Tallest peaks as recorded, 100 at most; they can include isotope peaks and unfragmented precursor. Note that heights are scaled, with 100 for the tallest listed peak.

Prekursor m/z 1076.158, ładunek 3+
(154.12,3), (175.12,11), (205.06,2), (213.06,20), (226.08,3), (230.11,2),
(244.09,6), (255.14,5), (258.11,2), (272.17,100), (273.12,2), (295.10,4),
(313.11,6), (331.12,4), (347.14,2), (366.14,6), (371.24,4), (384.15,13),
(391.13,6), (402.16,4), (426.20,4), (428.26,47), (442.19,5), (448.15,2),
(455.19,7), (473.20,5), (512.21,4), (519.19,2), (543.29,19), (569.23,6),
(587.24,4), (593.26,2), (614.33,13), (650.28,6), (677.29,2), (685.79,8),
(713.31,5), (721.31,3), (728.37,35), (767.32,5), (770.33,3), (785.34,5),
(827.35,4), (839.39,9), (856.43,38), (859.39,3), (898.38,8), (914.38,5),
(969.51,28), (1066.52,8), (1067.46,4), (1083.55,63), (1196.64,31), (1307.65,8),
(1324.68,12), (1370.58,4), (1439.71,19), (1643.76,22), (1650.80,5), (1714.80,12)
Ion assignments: 175.12 y(1), 205.06 GM[+15.9949] internal, 226.08 b(2)-18, 230.11 SAA internal, 244.09 b(2), 255.14 y(2)-17, 258.11 DAA internal, 272.17 y(2), 273.12 NSA internal, 313.11 b(3)-18, 331.12 b(3), 347.14 AAGM[+15.9949] internal, 371.24 y(3), 384.15 b(4)-18, 391.13 M[+15.9949]DQ internal, 402.16 b(4), 428.26 y(4), 442.19 PTEN internal, 448.15 GM[+15.9949]DQ internal, 455.19 b(5)-18, 473.20 b(5), 512.21 b(6)-18, 543.29 y(5), 569.23 b(7)-18, 587.24 b(7), 614.33 y(6), 728.37 y(7), 767.32 b(9)-18, 785.34 b(9), 839.39 y(8)-17, 856.43 y(8), 914.38 b(10), 969.51 y(9), 1066.52 y(10)-17, 1083.55 y(10), 1196.64 y(11), 1324.68 y(12), 1370.58 b(15), 1439.71 y(13), 1643.76 y(15), 1714.80 y(16)
ID: ENSAAGGPTENGVDAAAAGM[+15.9949]DQLNLQNADGVPR - 0.99
Modified residues: oxidation on M20
Theoretical neutral mass: 3225.4593 Da
Matched intensity: 85%
Bond coverage: 23 of 32
Taxon: Chlamydomonas reinhardtii
Residues whose order the peaks leave open: E1-N2, P8-T9, N11-A15, G19-M20

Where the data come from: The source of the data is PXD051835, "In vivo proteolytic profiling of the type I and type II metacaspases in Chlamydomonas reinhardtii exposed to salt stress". The specimen is from Chlamydomonas reinhardtii. The study maps in vivo protease substrates of the two metacaspases (type I and type II) of the green alga Chlamydomonas reinhardtii under standard conditions and salt stress. Wild type and each metacaspase mutant were differentially labelled at protein N-termini, mixed 1:1, and N-terminal peptides enriched, giving four mixed samples (two mutants by two conditions). Enzyme: trypsin. Note that the instrument was Q Exactive HF.